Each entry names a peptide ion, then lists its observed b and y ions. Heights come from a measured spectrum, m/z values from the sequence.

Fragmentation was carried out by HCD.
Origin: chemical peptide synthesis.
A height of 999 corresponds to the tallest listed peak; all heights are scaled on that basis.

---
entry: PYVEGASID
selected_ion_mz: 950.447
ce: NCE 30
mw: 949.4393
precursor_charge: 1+
peakList:
  - [247.129, 40, "y2"]
  - [261.123, 999, "b2"]
  - [334.161, 40, "y3"]
  - [360.192, 669, "b3"]
  - [489.234, 470, "b4"]
  - [546.256, 160, "b5"]
  - [591.262, 80, "y6"]
  - [617.293, 310, "b6"]
  - [690.330, 50, "y7"]
  - [704.325, 320, "b7"]

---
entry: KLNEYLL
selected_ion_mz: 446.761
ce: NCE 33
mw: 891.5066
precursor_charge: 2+
peakList:
  - [132.102, 999, "y1"]
  - [242.186, 70, "b2"]
  - [245.186, 160, "y2"]
  - [356.229, 90, "b3"]
  - [485.272, 450, "b4"]
  - [648.335, 589, "b5"]
  - [761.419, 250, "b6"]

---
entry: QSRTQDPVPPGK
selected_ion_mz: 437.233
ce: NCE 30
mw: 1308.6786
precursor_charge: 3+
peakList:
  - [147.113, 70, "y1"]
  - [199.624, 70, "y4++"]
  - [204.134, 50, "y2"]
  - [297.684, 30, "y6++"]
  - [301.187, 260, "y3"]
  - [358.670, 60, "b6++"]
  - [372.199, 20, "b3"]
  - [398.240, 999, "y4"]
  - [407.196, 50, "b7++"]
  - [473.247, 50, "b4"]
  - [497.308, 30, "y5"]
  - [591.317, 30, "y11++"]
  - [594.361, 60, "y6"]
  - [601.305, 30, "b5"]
  - [709.388, 10, "y7"]
  - [716.332, 240, "b6"]
  - [813.385, 40, "b7"]

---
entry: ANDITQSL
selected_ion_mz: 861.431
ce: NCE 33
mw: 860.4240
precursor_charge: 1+
peakList:
  - [132.102, 50, "y1"]
  - [186.087, 150, "b2"]
  - [219.134, 40, "y2"]
  - [301.114, 999, "b3"]
  - [347.193, 60, "y3"]
  - [414.198, 100, "b4"]
  - [448.240, 60, "y4"]
  - [515.246, 120, "b5"]
  - [643.305, 40, "b6"]
  - [730.337, 40, "b7"]
  - [790.394, 20, "y7"]

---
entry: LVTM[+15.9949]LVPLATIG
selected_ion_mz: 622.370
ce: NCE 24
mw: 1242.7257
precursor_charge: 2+
peakList:
  - [189.123, 400, "y2"]
  - [213.160, 60, "b2"]
  - [290.171, 120, "y3"]
  - [314.207, 20, "b3"]
  - [361.208, 40, "y4"]
  - [461.243, 110, "b4"]
  - [571.345, 739, "y6"]
  - [574.327, 260, "b5"]
  - [670.413, 30, "y7"]
  - [673.395, 999, "b6"]
  - [770.448, 30, "b7"]
  - [883.532, 130, "b8"]
  - [954.569, 250, "b9"]
  - [1055.617, 450, "b10"]

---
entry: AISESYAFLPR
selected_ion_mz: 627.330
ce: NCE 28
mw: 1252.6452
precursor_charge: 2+
peakList:
  - [175.119, 376, "y1"]
  - [185.128, 376, "b2"]
  - [272.172, 695, "y2"]
  - [385.256, 261, "y3"]
  - [401.203, 130, "b4"]
  - [532.324, 304, "y4"]
  - [603.361, 449, "y5"]
  - [766.425, 420, "y6"]
  - [853.457, 984, "y7"]
  - [1069.531, 999, "y9"]

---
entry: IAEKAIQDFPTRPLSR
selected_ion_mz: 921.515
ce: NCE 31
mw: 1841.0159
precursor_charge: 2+
peakList:
  - [175.119, 350, "y1"]
  - [185.128, 130, "b2"]
  - [262.151, 50, "y2"]
  - [314.171, 80, "b3"]
  - [442.266, 130, "b4"]
  - [472.288, 340, "y4"]
  - [487.283, 300, "y8++"]
  - [513.303, 280, "b5"]
  - [544.796, 40, "y9++"]
  - [608.825, 50, "y10++"]
  - [626.387, 200, "b6"]
  - [665.367, 40, "y11++"]
  - [700.886, 90, "y12++"]
  - [754.446, 60, "b7"]
  - [764.933, 629, "y13++"]
  - [826.489, 100, "y7"]
  - [829.455, 90, "y14++"]
  - [864.973, 110, "y15++"]
  - [869.473, 609, "b8"]
  - [973.558, 999, "y8"]
  - [1016.541, 60, "b9"]
  - [1088.585, 80, "y9"]
  - [1216.643, 100, "y10"]
  - [1329.727, 80, "y11"]
  - [1370.743, 140, "b12"]
  - [1400.765, 80, "y12"]
  - [1667.911, 60, "b15"]

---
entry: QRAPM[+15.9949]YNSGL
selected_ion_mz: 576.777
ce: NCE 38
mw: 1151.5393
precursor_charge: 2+
peakList:
  - [132.102, 669, "y1"]
  - [189.123, 549, "y2"]
  - [276.155, 190, "y3"]
  - [285.167, 410, "b2"]
  - [300.650, 240, "b5++"]
  - [356.204, 460, "b3"]
  - [382.181, 50, "b6++"]
  - [439.203, 50, "b7++"]
  - [453.257, 50, "b4"]
  - [511.230, 40, "b9++"]
  - [600.292, 999, "b5"]
  - [763.356, 310, "b6"]
  - [877.398, 240, "b7"]
  - [964.431, 60, "b8"]
  - [1021.452, 100, "b9"]